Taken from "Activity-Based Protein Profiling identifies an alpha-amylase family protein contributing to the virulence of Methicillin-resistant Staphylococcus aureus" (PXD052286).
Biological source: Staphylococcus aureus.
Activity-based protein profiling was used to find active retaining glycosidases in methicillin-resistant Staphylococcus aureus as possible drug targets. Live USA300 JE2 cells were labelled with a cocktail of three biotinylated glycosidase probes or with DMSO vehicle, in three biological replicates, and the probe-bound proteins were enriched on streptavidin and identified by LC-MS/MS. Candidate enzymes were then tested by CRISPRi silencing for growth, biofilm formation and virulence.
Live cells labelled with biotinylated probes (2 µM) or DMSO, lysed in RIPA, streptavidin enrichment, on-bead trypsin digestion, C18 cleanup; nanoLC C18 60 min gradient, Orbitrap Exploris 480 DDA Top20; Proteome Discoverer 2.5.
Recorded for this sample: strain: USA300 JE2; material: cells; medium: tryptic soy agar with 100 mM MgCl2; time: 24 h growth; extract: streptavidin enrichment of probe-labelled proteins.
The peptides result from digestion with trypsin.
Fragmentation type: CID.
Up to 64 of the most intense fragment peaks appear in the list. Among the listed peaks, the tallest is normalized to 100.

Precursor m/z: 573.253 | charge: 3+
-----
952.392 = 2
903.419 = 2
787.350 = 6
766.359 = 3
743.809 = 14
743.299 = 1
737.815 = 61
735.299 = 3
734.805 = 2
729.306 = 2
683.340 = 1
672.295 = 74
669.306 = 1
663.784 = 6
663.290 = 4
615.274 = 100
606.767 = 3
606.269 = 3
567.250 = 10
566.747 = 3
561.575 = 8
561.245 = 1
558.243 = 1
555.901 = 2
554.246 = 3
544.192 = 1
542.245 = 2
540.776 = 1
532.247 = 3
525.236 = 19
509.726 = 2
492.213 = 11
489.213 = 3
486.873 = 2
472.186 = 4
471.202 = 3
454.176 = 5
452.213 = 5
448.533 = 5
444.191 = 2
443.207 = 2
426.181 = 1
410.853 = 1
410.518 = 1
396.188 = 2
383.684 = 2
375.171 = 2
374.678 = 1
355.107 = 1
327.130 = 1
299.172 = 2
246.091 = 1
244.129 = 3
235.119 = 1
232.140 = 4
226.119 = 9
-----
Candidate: GSVMNPNDHPHGGGEGR 0.99
Share of listed intensity explained: 91%
Bond coverage: 12 of 16
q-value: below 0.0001
Source protein: Large ribosomal subunit protein uL2 (rplB, P60431)
Position in protein: 222-238
Species: Staphylococcus aureus
Peak assignments: 226.119: b3-H2O, 232.140: y2, 235.119: int. HP, 244.129: b3, 246.091: int. MN, 327.130: int. PND, 374.678: y8-H2O++, 375.171: b4, 383.684: y8++, 443.207: y9-H2O++, 452.213: y9++, 471.202: b5-H2O, 472.186: b5-NH3, 489.213: b5, 492.213: y14+++, 509.726: y10++, 525.236: y15+++, 532.247: y6, 554.246: y16+++, 561.245: int. PNDHP, 566.747: y11++, 567.250: precursor-H2O+++, 606.269: y12-H2O++, 606.767: y12-NH3++, 615.274: y12++, 663.290: y13-H2O++, 663.784: y13-NH3++, 669.306: y7, 672.295: y13++, 729.306: y14-NH3++, 734.805: b15-H2O++, 735.299: b15-NH3++, 737.815: y14++, 743.809: b15++, 766.359: y8, 787.350: y15++, 903.419: y9, 952.392: b9